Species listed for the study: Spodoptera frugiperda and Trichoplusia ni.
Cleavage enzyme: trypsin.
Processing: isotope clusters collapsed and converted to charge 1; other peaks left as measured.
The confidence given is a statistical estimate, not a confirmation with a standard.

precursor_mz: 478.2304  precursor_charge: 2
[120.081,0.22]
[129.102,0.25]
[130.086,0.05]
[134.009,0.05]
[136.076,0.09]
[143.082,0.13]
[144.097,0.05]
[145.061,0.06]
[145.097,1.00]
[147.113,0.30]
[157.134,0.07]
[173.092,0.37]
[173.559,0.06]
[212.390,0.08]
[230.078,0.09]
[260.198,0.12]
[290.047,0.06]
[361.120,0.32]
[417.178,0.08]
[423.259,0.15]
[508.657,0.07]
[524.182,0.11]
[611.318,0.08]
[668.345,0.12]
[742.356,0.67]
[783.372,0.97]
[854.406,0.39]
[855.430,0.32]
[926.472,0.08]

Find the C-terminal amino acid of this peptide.
Lysine (K).

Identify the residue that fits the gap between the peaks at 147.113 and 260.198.
The observed gap, 113.085, agrees with the residue mass of leucine or isoleucine (L/I), 113.084.

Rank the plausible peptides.
TADNMYIK - almost certain, 99%

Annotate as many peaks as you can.
147.113 -> y1 +K, 260.198 -> y2 +I, 423.259 -> y3 +Y, 668.345 -> y5 +NM, 783.372 -> y6 +D, 854.406 -> y7 +A, 173.092 -> b2 +TA, 129.102 -> y1-H2O, 130.086 -> y1-NH3, 145.097 -> a2, 230.078 -> internal DN, 361.120 -> internal DNM, 524.182 -> internal DNMY, 136.076 -> imm Y

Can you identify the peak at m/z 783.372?
The ion at m/z 783.372 is y6, corresponding to the last 6 residues (DNMYIK), charge 1+.

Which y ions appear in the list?
y1, y2, y3, y5, y6 and y7.

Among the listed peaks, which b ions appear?
b2.

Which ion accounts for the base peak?
The signal at m/z 145.097 corresponds to a2, namely the first 2 residues (TA), charge 1+, minus CO.